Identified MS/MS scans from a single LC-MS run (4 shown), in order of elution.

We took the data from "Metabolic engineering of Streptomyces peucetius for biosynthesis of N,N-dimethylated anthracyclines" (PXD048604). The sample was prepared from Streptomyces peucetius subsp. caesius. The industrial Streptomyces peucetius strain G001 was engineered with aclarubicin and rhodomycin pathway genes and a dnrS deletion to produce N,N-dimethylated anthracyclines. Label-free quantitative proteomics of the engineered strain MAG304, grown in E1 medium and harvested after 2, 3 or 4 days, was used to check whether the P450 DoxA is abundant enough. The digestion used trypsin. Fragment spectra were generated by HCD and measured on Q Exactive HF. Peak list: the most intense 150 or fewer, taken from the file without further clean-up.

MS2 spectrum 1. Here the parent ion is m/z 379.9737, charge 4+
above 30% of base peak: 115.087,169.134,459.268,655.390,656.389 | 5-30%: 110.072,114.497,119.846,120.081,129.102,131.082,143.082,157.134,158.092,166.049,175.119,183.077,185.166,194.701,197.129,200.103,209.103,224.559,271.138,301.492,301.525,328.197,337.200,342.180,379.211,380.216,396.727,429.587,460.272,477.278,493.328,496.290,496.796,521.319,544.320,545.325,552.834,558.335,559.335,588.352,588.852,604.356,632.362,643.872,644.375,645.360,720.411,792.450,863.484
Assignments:
y1 +R	175.119
y4 +VNA	459.268
y5 +V	558.335
y6 +P	655.390
y6++	328.197
y7 +H	792.450
y7++	396.727
y8 +A	863.484
y9++ +K	496.290
y10++ +L	552.834
y11++ +A	588.352
b2 +AA	143.082
b4 +AQ	342.180
y1-NH3	158.092
y10-NH3++	544.320
y12-NH3++	643.872
a2	115.087
PV-CO internal	169.134
PV internal	197.129
AQ internal	200.103
AH internal	209.103
AAQ internal	271.138
KAH internal	337.200
H immonium	110.072
y4 M+1	460.272
y9++ M+1	496.796
y5 M+1	559.335
y11++ M+1	588.852
y12-NH3++ M+1	644.375
y6 M+1	656.389
Sequences that fit: {"AAAQALKAHPVVNAR": "99%"}

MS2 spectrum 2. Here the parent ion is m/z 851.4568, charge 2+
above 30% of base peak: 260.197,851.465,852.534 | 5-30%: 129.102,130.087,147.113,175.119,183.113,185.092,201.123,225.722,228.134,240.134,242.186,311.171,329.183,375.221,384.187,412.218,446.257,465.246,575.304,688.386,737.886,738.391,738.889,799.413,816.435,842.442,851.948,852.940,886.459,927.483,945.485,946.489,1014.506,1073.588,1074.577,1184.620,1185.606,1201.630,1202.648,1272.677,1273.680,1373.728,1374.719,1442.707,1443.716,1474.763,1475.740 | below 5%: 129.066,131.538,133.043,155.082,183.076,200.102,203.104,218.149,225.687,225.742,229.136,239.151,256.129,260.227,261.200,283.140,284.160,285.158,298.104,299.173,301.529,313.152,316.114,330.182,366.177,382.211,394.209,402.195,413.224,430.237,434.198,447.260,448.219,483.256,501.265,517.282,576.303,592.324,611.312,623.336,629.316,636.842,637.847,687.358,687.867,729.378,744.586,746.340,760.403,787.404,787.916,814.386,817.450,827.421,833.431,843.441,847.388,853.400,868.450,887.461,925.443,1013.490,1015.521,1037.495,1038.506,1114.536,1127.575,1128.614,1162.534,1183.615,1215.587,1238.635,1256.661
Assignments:
y1 +K	147.113
y2 +L	260.197
y3 +D	375.221
y4 +A	446.257
y5 +E	575.304
y6 +I	688.386
y7 +Q	816.435
y8 +E	945.485
y9 +K	1073.588
y10 +Q	1201.630
y11 +A	1272.677
y11++	636.842
y12 +T	1373.728
y12++	687.358
y13 +T	1474.763
y13++	737.886
b2 +GA	129.066
b3 +V	228.134
b4 +T	329.183
b6 +TA	501.265
b7 +Q	629.316
b9 +KE	886.459
b10 +Q	1014.506
b12 +IE	1256.661
b14 +AD	1442.707
y1-H2O	129.102
y1-NH3	130.087
y2-H2O	242.186
y7-NH3	799.413
y8-H2O	927.483
y10-H2O	1183.615
y10-NH3	1184.620
y10-H2O++	592.324
y13-NH3++	729.378
b4-H2O	311.171
b5-H2O	412.218
b6-H2O	483.256
b7-H2O	611.312
b9-H2O	868.450
b12-H2O	1238.635
prec-H2O++	842.442
VT-H2O internal	183.113
TT-H2O internal	185.092
AQ internal	200.102
VT internal	201.123
TT internal	203.104
EAD-H2O internal	298.104
EAD internal	316.114
TTAQ internal	402.195
b3 M+1	229.136
y2 M+1	261.200
b5-H2O M+1	413.224
y4 M+1	447.260
y5 M+1	576.303
y13++ M+1	738.391
y13++ M+2	738.889
b9 M+1	887.461
y8 M+1	946.489
y11 M+1	1273.680
y12 M+1	1374.719
b14 M+1	1443.716
Sequences that fit: {"GAVTTAQKEQIEADLK": "99%"}

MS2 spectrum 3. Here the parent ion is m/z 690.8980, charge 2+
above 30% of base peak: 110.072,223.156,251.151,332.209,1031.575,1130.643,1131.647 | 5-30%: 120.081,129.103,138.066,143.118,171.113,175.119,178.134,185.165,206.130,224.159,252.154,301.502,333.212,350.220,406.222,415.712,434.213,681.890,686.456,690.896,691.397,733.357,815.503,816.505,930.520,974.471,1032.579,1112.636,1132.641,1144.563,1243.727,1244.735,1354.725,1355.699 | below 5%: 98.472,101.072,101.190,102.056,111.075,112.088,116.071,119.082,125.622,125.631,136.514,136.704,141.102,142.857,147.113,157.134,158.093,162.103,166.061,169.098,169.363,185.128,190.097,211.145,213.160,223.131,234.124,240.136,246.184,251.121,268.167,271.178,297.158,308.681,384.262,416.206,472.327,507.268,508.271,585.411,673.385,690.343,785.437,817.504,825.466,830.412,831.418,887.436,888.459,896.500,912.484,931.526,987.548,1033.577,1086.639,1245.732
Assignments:
y1 +R	175.119
y4 +ALL	472.327
y5 +L	585.411
y6 +T	686.456
y7 +E	815.503
y8 +D	930.520
y9 +T	1031.575
y10 +V	1130.643
y11 +L	1243.727
b2 +HL	251.151
b3 +V	350.220
y1-NH3	158.093
y2-NH3	271.178
y3-NH3	384.262
y10-H2O	1112.636
b3-H2O	332.209
a2	223.156
prec-H2O++	681.890
prec++	690.896
LA-CO internal	157.134
LA internal	185.128
LV-CO internal	185.165
LV internal	213.160
E immonium	102.056
H immonium	110.072
R-NH3 immonium	112.088
H immonium M+1	111.075
a2 M+1	224.159
b2 M+1	252.154
b3-H2O M+1	333.212
y7 M+1	816.505
y7 M+2	817.504
y8 M+1	931.526
y9 M+1	1032.579
y9 M+2	1033.577
y10 M+1	1131.647
y10 M+2	1132.641
y11 M+1	1244.735
y11 M+2	1245.732
Sequences that fit: {"HLVTDETLALLR": "99%"}

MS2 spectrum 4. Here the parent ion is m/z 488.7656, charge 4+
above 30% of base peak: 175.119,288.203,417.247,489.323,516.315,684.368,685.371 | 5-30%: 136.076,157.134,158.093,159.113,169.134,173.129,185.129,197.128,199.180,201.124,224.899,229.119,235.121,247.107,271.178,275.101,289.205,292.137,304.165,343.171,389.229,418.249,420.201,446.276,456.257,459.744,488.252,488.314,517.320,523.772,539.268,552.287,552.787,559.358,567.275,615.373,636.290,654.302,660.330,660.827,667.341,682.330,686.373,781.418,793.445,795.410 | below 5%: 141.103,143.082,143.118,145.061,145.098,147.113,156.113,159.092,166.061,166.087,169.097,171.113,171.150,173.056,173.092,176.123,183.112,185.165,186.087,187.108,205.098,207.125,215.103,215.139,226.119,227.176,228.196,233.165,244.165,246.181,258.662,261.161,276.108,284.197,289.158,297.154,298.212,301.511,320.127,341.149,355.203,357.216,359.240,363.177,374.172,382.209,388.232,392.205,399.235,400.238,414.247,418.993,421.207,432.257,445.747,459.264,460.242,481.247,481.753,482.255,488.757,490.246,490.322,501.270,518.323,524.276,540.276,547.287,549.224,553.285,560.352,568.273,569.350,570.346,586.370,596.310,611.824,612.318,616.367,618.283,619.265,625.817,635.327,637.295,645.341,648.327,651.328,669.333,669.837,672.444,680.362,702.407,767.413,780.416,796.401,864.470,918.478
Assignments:
y1 +R	175.119
y2 +L	288.203
y3 +E	417.247
y4 +V	516.315
y4++	258.662
y5 +V	615.373
y6 +S	702.407
b3 +RAD	343.171
b4 +L	456.257
b5 +L	569.350
b6 +D	684.368
b7 +P	781.418
b8 +H	918.478
b8++	459.744
b10++ +GA	523.772
b11++ +G	552.287
b12++ +F	625.817
b13++ +S	669.333
y1-NH3	158.093
y2-NH3	271.178
y3-H2O	399.235
b6-NH3	667.341
b7-H2O++	382.209
b13-H2O++	660.330
SV-CO internal	159.113
SV-H2O internal	169.097
GAG internal	186.087
SV internal	187.108
LL-CO internal	199.180
DL-CO internal	201.124
GF internal	205.098
PH-CO internal	207.125
LL internal	227.176
DL internal	229.119
PH internal	235.121
PHGA internal	363.177
PHGAG internal	420.201
y1 M+1	176.123
y2 M+1	289.205
y3-H2O M+1	400.238
y3 M+1	418.249
PHGAG internal M+1	421.207
b8++ M+1	460.242
y4 M+1	517.320
y4 M+2	518.323
b10++ M+1	524.276
b11++ M+1	552.787
b11++ M+2	553.285
b13-H2O++ M+1	660.827
b13++ M+1	669.837
b6 M+1	685.371
b6 M+2	686.373
Sequences that fit: {"RADLLDPHGAGFSVVELR": "99%"}